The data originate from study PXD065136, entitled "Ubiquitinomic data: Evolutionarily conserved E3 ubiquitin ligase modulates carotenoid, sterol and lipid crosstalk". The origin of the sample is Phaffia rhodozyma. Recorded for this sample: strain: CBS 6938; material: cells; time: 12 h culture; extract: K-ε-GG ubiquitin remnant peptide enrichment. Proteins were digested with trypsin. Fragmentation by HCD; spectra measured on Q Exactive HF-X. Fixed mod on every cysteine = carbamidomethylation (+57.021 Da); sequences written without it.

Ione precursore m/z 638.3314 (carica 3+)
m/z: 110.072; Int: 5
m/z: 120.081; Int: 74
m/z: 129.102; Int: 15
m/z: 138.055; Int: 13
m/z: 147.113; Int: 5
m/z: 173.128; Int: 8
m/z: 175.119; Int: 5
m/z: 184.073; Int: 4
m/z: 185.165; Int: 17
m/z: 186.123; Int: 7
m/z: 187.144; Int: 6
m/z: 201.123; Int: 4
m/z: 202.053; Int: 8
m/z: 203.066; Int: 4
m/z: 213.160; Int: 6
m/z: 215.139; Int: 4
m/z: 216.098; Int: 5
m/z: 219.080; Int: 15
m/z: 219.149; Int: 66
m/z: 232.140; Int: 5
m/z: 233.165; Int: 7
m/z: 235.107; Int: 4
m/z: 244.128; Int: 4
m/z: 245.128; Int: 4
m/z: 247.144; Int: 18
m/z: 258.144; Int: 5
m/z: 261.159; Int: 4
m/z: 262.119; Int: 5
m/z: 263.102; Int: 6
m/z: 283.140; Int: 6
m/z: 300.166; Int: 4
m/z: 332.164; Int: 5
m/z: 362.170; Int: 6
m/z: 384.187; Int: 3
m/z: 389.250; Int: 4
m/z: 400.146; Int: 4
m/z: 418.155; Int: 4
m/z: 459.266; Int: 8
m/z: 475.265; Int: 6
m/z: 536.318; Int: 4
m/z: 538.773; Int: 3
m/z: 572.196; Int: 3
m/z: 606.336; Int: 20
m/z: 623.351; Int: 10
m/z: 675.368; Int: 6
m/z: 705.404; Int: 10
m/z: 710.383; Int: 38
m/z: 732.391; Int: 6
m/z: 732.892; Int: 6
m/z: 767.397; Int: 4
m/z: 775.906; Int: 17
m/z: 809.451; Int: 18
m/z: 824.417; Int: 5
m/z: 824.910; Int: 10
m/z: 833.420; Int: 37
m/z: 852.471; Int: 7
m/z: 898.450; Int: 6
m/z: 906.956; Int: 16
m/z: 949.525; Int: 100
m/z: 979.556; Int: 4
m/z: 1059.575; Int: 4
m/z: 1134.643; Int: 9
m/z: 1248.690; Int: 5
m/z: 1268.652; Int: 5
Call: AM[Oxidation]IAK[GG]DSSGLVSSFLTR
Match confidence: secure
Competing matches: none
Molecular formula: C81H137N23O28S; Theoretical neutral mass: 1911.9724 Da; Precursor mass error: -0.0 ppm; Explained intensity: 26%; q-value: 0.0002; Order not shown by the fragments: A1-M2, A4-K5, D6-S8, G9-L10, L15-T16
Peak annotations:
immonium F	120.081
y1	175.119
y3-H2O²⁺	186.123
b2	219.080
int SGL	258.144
b3	332.164
y3	389.250
y4	536.318
y5	623.351
y6	710.383
y7	809.451
y9	979.556
y12	1268.652
Probably co-isolated: VFDSNTNGKPFVFNLGR (3+, m/z 638.00): y2 232.140, b2 247.144, b3 362.170, y4 459.266, y5 606.336, y6 705.404, y7 852.471, y8 949.525, y10 1134.643, y11 1248.690